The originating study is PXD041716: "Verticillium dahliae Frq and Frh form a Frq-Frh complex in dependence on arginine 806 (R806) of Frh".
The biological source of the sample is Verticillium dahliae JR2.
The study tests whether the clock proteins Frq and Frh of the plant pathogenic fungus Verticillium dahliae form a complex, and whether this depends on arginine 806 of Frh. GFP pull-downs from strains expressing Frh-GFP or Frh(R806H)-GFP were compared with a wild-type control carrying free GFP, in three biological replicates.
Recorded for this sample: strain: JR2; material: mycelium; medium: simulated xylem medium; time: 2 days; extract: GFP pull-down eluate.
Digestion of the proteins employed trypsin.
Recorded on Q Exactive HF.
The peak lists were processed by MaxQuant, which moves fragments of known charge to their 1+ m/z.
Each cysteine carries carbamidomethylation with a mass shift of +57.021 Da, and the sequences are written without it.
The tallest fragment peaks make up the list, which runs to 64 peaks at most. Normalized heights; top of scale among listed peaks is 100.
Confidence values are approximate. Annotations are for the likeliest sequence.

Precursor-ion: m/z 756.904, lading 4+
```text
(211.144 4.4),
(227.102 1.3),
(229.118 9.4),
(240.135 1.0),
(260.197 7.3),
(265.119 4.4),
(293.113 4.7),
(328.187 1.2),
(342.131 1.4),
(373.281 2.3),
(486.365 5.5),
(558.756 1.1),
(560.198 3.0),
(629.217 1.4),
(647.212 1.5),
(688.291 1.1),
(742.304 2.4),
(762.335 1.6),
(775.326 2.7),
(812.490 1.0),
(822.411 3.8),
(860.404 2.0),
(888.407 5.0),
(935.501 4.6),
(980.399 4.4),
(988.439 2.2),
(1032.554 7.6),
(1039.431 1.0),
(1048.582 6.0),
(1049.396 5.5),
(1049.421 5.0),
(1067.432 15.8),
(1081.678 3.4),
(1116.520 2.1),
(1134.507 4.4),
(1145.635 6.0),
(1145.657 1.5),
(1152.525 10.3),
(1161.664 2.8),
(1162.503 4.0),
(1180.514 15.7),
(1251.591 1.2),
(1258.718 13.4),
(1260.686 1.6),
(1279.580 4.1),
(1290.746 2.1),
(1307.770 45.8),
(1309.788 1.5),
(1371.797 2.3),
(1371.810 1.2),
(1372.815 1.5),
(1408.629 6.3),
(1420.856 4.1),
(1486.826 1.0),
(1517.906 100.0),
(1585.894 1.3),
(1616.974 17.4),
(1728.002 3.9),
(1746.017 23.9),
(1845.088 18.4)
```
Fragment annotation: internal-PL (211.144) | internal-PE (227.102) | internal-VE (229.118) | y2 (260.197) | a2 (265.119) | b2 (293.113) | internal-VEV (328.187) | internal-PED (342.131) | y3 (373.281) | y4 (486.365) | internal-PEDW[Dioxidation] (560.198) | b6 (762.335) | y7 (812.490) | b7 (980.399) | a8 (1039.431) | b8-H2O (1049.421) | b8 (1067.432) | y9 (1081.678) | a9 (1152.525) | b9-H2O (1162.503) | b9 (1180.514) | a10 (1251.591) | b10 (1279.580) | y11-NH3 (1290.746) | y11 (1307.770) | b11 (1408.629) | y12 (1420.856) | y13 (1517.906) | y14 (1616.974) | y15-H2O (1728.002) | y15 (1746.017) | y16 (1845.088)
Interpretation: YEKPEDW[Dioxidation]SIVEVPLPELRPNDILIK (confidence 90%)
Calculated monoisotopic mass: 3023.5856 Da; Bond coverage: 15 of 24; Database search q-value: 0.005; From protein: Enoyl reductase (ER) domain-containing protein (BJF96_g212, A0A2J8F1L9); Taxon: Verticillium dahliae; Precursor neutral mass: 3023.587 Da; Residues the ladder does not order: Y1-E2, K3-D6, P15-E16, L17-R18, P19-D21, I24-K25